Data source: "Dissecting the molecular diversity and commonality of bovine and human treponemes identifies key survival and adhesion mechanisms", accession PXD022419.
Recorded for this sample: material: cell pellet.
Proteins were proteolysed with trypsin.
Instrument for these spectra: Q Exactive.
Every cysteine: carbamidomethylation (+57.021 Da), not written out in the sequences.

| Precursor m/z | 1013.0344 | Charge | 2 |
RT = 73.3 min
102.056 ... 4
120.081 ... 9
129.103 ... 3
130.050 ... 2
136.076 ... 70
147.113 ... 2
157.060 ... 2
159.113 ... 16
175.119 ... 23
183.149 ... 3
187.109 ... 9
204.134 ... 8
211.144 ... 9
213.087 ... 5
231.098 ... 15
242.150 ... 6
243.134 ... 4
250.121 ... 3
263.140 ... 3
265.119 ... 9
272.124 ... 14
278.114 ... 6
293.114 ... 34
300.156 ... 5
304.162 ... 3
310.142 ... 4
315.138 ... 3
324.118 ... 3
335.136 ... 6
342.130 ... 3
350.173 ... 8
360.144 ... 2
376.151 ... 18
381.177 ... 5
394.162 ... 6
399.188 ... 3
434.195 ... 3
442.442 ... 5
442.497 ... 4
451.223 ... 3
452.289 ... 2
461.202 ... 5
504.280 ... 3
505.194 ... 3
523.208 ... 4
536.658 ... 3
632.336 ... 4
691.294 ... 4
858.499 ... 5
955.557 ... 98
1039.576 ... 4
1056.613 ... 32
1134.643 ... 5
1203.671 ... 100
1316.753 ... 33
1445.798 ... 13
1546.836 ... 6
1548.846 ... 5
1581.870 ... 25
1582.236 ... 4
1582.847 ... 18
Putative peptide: SVYETEIFTPLIQTVER
Confidence: near certain
Calculated monoisotopic mass: 2024.0466 Da
Backbone bonds with an ion: 13 of 16
Observed mass: 2024.054 Da
Order not fixed by the main ion series: S1-V2, T14-V15
Fragment ions: Imm-E 102.056, Imm-F 120.081, Imm-Y 136.076, a2 159.113, y1 175.119, internal PL-CO 183.149, b2 187.109, internal PL 211.144, internal ET-H2O 213.087, internal ET 231.098, internal IQ 242.150, internal EI 243.134, internal VY 263.140, internal YE-CO 265.119, internal YE 293.114, y2 304.162, b3 350.173, internal YET-H2O 376.151, internal YET 394.162, internal PLIQ 452.289, b4-H2O 461.202, y4 504.280, y5 632.336, b6-H2O 691.294, y7 858.499, y8 955.557, y9-NH3 1039.576, y9 1056.613, y10 1203.671, y11 1316.753, y12 1445.798, y13 1546.836